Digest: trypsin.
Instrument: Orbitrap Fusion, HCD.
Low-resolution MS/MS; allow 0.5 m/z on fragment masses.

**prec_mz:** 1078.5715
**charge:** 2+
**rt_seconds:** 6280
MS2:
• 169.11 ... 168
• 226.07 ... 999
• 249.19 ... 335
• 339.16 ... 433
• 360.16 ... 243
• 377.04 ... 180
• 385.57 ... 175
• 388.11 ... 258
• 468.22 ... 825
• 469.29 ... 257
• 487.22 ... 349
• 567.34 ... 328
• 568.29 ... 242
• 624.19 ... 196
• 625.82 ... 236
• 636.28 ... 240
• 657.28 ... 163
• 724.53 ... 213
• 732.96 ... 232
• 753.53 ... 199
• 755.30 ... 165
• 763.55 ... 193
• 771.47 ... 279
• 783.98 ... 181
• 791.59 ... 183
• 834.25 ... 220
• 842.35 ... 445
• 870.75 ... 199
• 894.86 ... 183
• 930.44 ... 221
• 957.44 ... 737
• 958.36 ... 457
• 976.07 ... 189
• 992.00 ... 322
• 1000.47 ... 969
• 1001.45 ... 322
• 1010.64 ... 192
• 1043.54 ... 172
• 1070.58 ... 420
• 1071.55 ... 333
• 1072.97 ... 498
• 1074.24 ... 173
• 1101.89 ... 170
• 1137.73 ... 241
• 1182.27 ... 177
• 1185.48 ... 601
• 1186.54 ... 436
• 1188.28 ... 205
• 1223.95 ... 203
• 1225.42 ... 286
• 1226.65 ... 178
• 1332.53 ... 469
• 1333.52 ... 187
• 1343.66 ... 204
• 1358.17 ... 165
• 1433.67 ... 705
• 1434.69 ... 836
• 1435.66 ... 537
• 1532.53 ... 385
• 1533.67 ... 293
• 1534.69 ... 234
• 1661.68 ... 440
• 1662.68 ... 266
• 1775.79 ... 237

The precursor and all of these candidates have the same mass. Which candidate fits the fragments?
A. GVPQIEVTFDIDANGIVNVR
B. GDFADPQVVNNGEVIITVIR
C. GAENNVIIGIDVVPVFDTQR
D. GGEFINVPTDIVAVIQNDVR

GVPQIEVTFDIDANGIVNVR, option A. Compare the matched b and y ions: 14 for A, 2 for B, 0 for C and 1 for D.

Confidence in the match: 99%
Fragment matches: 388.11: y3 | 487.22: y4 | 657.28: y6 | 771.47: y7 | 842.35: y8 | 957.44: y9 | 1070.58: y10 | 1185.48: y11 | 1332.53: y12 | 1433.67: y13 | 1532.53: y14 | 1661.68: y15 | 1000.47: y18^2+ | 624.19: b6 | 226.07: a3 | 958.36: y9 M+1 | 1071.55: y10 M+1 | 1186.54: y11 M+1 | 1333.52: y12 M+1 | 1533.67: y14 M+1 | 1662.68: y15 M+1